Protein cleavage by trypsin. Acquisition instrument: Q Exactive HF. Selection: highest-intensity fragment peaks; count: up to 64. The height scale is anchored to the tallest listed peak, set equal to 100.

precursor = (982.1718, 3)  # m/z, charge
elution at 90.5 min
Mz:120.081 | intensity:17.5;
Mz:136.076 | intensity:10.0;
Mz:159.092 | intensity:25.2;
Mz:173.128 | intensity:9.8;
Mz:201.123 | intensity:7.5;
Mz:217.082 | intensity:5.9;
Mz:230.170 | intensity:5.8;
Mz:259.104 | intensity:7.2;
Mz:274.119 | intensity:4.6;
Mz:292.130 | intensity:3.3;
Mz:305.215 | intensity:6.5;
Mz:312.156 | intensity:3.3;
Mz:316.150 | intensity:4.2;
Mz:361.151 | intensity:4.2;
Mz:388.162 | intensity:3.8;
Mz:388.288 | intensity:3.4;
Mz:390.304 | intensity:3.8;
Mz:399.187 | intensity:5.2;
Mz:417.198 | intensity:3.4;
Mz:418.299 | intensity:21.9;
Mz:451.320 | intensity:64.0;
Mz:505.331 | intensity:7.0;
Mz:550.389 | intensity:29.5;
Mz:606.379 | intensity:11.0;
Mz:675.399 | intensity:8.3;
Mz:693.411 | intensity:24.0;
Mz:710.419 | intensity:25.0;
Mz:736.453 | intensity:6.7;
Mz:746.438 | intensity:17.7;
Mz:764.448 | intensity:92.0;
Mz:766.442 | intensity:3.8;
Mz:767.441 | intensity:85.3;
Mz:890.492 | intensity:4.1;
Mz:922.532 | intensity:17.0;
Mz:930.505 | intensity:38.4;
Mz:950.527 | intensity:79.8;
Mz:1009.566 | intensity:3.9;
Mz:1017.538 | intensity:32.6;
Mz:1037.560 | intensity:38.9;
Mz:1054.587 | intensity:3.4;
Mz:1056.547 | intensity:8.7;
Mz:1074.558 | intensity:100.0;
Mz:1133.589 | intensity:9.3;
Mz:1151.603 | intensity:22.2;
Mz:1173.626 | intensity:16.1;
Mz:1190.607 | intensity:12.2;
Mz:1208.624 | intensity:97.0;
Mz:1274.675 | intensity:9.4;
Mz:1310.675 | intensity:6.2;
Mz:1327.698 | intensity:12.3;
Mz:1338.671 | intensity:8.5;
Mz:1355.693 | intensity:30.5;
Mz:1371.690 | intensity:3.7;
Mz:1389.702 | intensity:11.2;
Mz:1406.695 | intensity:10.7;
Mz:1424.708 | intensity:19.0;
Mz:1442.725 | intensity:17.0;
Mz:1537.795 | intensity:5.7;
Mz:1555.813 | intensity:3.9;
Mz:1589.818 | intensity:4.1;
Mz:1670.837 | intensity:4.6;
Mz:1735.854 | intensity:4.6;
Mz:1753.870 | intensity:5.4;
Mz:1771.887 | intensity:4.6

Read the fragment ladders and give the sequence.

Precursor m/z = 982.1718, charge = 3+, neutral mass = 2943.494 Da.

y fragments, read from the C-terminus, starting with one water and one proton (19.018):
y1 451.320: +432.302 = K(+304.21)
y2 550.389: +99.069 = V
y3 710.419: +160.030 = C(+57.02)
y4 767.441: +57.022 = G
y5 930.505: +163.064 = Y
y6 1017.538: +87.033 = S
y7 1074.558: +57.020 = G
y8 1173.626: +99.068 = V
y9 1274.675: +101.049 = T
y10 1389.702: +115.027 = D
y12 1589.818: +200.116 = a gap that may be L/I + S, or T + V (this step gives no order)
Step from the last y ion to MH+: 1354.68 = a gap, left open

b ladder, starting at 1.007 for a proton, read from the N-terminus:
b1 418.299: +417.292 = L/I with the terminal +304.21
b2 505.331: +87.032 = S
b3 606.379: +101.048 = T
b4 693.411: +87.032 = S
b5 764.448: +71.037 = A
b6 950.527: +186.079 = W
b7 1037.560: +87.033 = S
b8 1151.603: +114.043 = N
b9 1208.624: +57.021 = G
b10 1355.693: +147.069 = F
b11 1442.725: +87.032 = S
b12 1555.813: +113.088 = L/I
b13 1670.837: +115.024 = D
b14 1771.887: +101.050 = T

This spectrum was matched to [+304.2071]-ISTSAWSNGFSLDTVGSYGC[+57.0215]VK[+304.2071], which has a computed mass of 2943.493 Da. The steps do not tell L from I, so the letters chosen there are not shown by the ladders.

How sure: 0.99
Peak annotations: 1074.558 y7, 1208.624 b9, 764.448 b5, 767.441 y4, 950.527 b6, 451.320 y1, 1037.560 b7, 930.505 y5, 1017.538 y6, 1355.693 b10, 550.389 y2, 159.092 W immonium, 710.419 y3, 693.411 b4, 1151.603 b8, 418.299 b1, 1424.708 b11-H2O, 746.438 b5-H2O, 120.081 F immonium, 922.532 a6, 1442.725 b11, 1173.626 y8, 1327.698 a10, 1190.607 b9-H2O, 1389.702 y10, 606.379 b3, 136.076 Y immonium, 173.128 int. SL-CO, 1274.675 y9, 1133.589 b8-H2O, 1056.547 y7-H2O, 1338.671 b10-NH3, 675.399 b4-H2O, 201.123 int. SL, 259.104 int. SNG, 505.331 b2, 736.453 a5, 305.215 intact tag, 217.082 int. DT, 1537.795 b12-H2O, 1753.870 b14-H2O, 1771.887 b14, 274.119 int. WS, 1670.837 b13, 316.150 int. SLD, 1589.818 y12, 1009.566 a7, 1555.813 b12, 390.304 a1, 388.162 int. WSN, 1371.690 y10-H2O, 417.198 int. SLDT, 292.130 int. GFS